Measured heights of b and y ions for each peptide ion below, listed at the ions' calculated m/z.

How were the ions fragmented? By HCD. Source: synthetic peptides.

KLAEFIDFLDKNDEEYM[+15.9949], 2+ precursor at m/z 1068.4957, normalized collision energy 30
{166.053, 56}(y(1))  {242.186, 16}(b(2))  {313.223, 20}(b(3))  {329.117, 100}(y(2))
{442.266, 26}(b(4))  {458.159, 8}(y(3))  {587.202, 4}(y(4))  {589.334, 32}(b(5))
{702.229, 2}(y(5))  {702.419, 51}(b(6))  {717.885, 4}(b(12)²⁺)  {775.398, 19}(b(13)²⁺)
{816.272, 6}(y(6))  {817.445, 54}(b(7))  {839.920, 14}(b(14)²⁺)  {904.441, 43}(b(15)²⁺)
{944.367, 21}(y(7))  {964.514, 27}(b(8))  {985.973, 46}(b(16)²⁺)  {1004.448, 3}(y(16)²⁺)
{1077.598, 32}(b(9))  {1172.478, 14}(y(9))  {1192.625, 31}(b(10))  {1319.546, 12}(y(10))
{1547.657, 4}(y(12))  {1549.790, 4}(b(13))

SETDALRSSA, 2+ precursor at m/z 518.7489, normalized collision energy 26
{177.087, 3}(y(2))  {217.082, 70}(b(2))  {264.119, 3}(y(3))  {318.130, 8}(b(3))
{410.712, 13}(y(8)²⁺)  {420.220, 17}(y(4))  {433.157, 4}(b(4))  {474.225, 2}(b(9)²⁺)
{504.194, 4}(b(5))  {533.304, 23}(y(5))  {604.341, 31}(y(6))  {617.278, 1}(b(6))
{719.368, 38}(y(7))  {773.379, 6}(b(7))  {820.416, 100}(y(8))  {860.411, 3}(b(8))
{949.458, 1}(y(9))

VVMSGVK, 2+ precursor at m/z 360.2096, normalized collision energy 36
{147.113, 100}(y(1))  {199.144, 24}(b(2))  {246.181, 30}(y(2))  {303.203, 45}(y(3))
{390.235, 89}(y(4))  {474.238, 2}(b(5))  {521.275, 60}(y(5))  {620.344, 19}(y(6))

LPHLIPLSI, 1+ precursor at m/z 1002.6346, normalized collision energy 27
{211.144, 3}(b(2))  {348.203, 14}(b(3))  {429.271, 11}(y(4))  {461.287, 64}(b(4))
{542.355, 7}(y(5))  {574.371, 100}(b(5))  {671.424, 3}(b(6))  {784.508, 4}(b(7))
{792.498, 22}(y(7))  {871.540, 4}(b(8))  {889.551, 4}(y(8))

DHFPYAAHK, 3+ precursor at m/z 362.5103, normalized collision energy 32
{142.589, 3}(y(2)²⁺)  {147.113, 17}(y(1))  {178.108, 5}(y(3)²⁺)  {213.627, 7}(y(4)²⁺)
{253.093, 100}(b(2))  {284.172, 79}(y(2))  {343.685, 9}(y(6)²⁺)  {355.209, 54}(y(3))
{400.162, 83}(b(3))  {417.219, 1}(y(7)²⁺)  {426.246, 97}(y(4))  {497.214, 36}(b(4))
{589.309, 22}(y(5))  {660.278, 8}(b(5))  {686.362, 6}(y(6))  {731.315, 2}(b(6))

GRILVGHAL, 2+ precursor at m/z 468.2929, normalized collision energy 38
{132.102, 6}(y(1))  {203.139, 5}(y(2))  {214.130, 6}(b(2))  {327.214, 2}(b(3))
{340.198, 2}(y(3))  {367.227, 15}(b(7)²⁺)  {402.746, 2}(b(8)²⁺)  {440.298, 7}(b(4))
{539.366, 11}(b(5))  {596.388, 100}(b(6))  {733.447, 5}(b(7))

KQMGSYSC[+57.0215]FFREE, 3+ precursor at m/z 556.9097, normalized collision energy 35
{148.060, 22}(y(1))  {257.161, 4}(b(2))  {277.103, 2}(y(2))  {290.640, 1}(y(4)²⁺)
{364.174, 7}(y(5)²⁺)  {388.201, 7}(b(3))  {391.679, 4}(b(7)²⁺)  {433.204, 27}(y(3))
{444.189, 5}(y(6)²⁺)  {445.223, 3}(b(4))  {532.255, 27}(b(5))  {580.273, 100}(y(4))
{695.318, 23}(b(6))  {727.341, 93}(y(5))  {782.350, 9}(b(7))  {887.372, 33}(y(6))
{942.381, 6}(b(8))  {974.404, 14}(y(7))